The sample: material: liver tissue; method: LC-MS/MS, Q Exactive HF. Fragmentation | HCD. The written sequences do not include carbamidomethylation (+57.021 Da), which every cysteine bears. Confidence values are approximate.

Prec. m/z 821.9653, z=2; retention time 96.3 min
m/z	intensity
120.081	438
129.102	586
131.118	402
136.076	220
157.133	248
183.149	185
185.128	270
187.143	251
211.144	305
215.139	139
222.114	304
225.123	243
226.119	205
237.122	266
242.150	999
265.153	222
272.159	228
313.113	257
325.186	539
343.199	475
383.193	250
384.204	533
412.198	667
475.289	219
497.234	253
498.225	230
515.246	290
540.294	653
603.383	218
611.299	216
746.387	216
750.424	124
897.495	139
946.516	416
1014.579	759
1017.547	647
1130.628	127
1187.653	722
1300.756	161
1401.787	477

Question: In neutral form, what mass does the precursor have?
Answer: 1641.916 Da; that is (m/z − 1.00728) times 2.

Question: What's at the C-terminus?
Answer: It is lysine (K).

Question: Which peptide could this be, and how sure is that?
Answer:
#1 LQTLGLASIDELIEK | firm, 99%

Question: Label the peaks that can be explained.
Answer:
129.102 → y1-H2O
225.123 → b2-NH3
242.150 → b2
272.159 → int. TLG
325.186 → b3-H2O
343.199 → b3
746.387 → y6
946.516 → y8
1017.547 → y9
1130.628 → y10
1187.653 → y11
1300.756 → y12
1401.787 → y13

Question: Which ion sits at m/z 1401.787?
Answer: That's y13 at m/z 1401.787, in other words the last 13 residues (TLGLASIDELIEK), charge 1+.